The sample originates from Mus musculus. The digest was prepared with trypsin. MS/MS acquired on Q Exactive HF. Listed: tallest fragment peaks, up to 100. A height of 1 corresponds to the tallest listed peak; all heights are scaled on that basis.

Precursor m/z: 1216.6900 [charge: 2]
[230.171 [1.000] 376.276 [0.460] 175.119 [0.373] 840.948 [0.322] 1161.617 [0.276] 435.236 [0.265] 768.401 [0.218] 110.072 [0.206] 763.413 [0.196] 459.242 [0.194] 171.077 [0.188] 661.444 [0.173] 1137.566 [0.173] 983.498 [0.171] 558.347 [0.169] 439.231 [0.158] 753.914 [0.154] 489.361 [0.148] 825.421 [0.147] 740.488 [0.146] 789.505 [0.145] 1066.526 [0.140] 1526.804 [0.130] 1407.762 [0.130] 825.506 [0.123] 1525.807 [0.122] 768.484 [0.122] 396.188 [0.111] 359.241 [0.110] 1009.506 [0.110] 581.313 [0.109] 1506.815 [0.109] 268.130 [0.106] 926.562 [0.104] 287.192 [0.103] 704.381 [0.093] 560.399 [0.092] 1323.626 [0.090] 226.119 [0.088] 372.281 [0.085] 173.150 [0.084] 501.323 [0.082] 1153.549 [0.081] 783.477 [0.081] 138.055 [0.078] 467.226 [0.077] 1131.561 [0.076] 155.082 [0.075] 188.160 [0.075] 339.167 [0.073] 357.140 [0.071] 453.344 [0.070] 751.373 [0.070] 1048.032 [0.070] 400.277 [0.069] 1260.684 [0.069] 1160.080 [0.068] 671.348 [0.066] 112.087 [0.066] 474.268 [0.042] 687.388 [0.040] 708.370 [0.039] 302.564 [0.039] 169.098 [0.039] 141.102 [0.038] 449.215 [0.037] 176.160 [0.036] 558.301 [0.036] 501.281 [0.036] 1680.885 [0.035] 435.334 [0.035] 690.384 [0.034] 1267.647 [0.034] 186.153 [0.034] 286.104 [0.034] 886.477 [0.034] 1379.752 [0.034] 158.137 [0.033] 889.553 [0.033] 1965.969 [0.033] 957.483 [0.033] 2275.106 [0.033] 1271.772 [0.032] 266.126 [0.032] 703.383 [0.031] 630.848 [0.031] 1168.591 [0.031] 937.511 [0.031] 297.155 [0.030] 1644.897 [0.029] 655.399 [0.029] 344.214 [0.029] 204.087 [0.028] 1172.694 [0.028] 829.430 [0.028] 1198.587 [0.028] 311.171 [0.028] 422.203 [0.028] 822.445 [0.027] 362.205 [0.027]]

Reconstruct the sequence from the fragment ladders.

The precursor's neutral mass is 2431.365 Da, given m/z 1216.6900 and charge 2+.

The y ions, taken from the C-terminus, build up from water plus a proton (19.018):
y1 376.276: +357.258 = K(+229.16)
y2 489.361: +113.085 = L/I
y3 560.399: +71.038 = A
y4 661.444: +101.045 = T
y5 789.505: +128.061 = Q
y6 926.562: +137.057 = H
y8 1172.694: +246.132 = possibly F + V
y9 1271.772: +99.078 = V
Last y ion to whole peptide (MH+): 1160.60 = an unresolved gap

The b ladder begins at 1.007 (a proton) and is read from the N-terminus:
b1 344.214: +343.207 = N with the terminal +229.16
b2 459.242: +115.028 = D
b ion 1161.617: +702.375 = an unresolved gap
b ion 1260.684: +99.067 = V
b ion 1407.762: +147.078 = F
b ion 1506.815: +99.053 = V

What the steps support is (tmt)-ND[gap 702.375]VFVHQTALK(tmt); they leave the rest open. Each L may be isoleucine.

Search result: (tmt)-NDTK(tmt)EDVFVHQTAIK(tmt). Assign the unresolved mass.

Gap 702.375 -> TK(tmt)ED (702.375)
Whole peptide: calculated 2431.368 Da, measured 2431.365.

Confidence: very likely
Interpreted peaks: imm(H) (110.072), whole tag (230.171), b1 (344.214), y1 (376.276), b2 (459.242), y2 (489.361), y3 (560.399), b7++ (630.848), y4 (661.444), int. DTK(tmt)E (703.383), b8++ (704.381), b9++ (753.914), y5 (789.505), b10++ (822.445), b11++ (886.477), y6 (926.562), b6 (1161.617), y8 (1172.694), b7 (1260.684), y9 (1271.772), a8 (1379.752), b8 (1407.762), b9 (1506.815)